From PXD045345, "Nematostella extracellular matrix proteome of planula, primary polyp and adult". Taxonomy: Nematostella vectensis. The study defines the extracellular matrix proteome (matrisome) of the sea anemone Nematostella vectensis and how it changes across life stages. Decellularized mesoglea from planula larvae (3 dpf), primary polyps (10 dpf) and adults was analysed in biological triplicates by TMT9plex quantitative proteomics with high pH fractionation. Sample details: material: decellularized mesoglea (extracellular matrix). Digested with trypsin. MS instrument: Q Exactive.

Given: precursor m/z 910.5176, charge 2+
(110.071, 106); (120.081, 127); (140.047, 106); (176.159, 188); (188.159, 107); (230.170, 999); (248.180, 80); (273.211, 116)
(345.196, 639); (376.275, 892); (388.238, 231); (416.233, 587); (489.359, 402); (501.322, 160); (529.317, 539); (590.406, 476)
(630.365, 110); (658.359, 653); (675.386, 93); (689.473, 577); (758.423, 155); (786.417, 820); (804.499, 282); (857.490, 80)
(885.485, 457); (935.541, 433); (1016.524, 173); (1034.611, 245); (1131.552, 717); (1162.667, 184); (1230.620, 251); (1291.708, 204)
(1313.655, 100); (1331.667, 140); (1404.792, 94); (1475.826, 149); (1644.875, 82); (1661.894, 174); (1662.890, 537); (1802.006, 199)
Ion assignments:
230.17	whole tag
345.20	b1
376.28	y1
388.24	a2
416.23	b2
489.36	y2
501.32	a3
529.32	b3
590.41	y3
630.37	a4
658.36	b4
689.47	y4
758.42	a5
786.42	b5
804.50	y5
857.49	a6
885.49	b6
935.54	y6
1016.52	b7
1034.61	y7
1131.55	b8
1162.67	y8
1230.62	b9
1291.71	y9
1313.66	b10-H2O
1331.67	b10
1404.79	y10
1475.83	y11
Plausible peptides: {"[TMT6plex]-DALEQVMDVTLK[TMT6plex]": 0.99}
Modifications: a TMT 6/10/11-plex tag on the N-terminus and a TMT 6/10/11-plex tag on K12; Elemental formula: C74[13C]8H140N16[15N]2O25S; Precursor mass error: +2.2 ppm; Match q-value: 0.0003; From protein: Uncharacterized protein (NEMVEDRAFT_v1g199871, A7RNV2); Residues: 121-132; Organism: Nematostella vectensis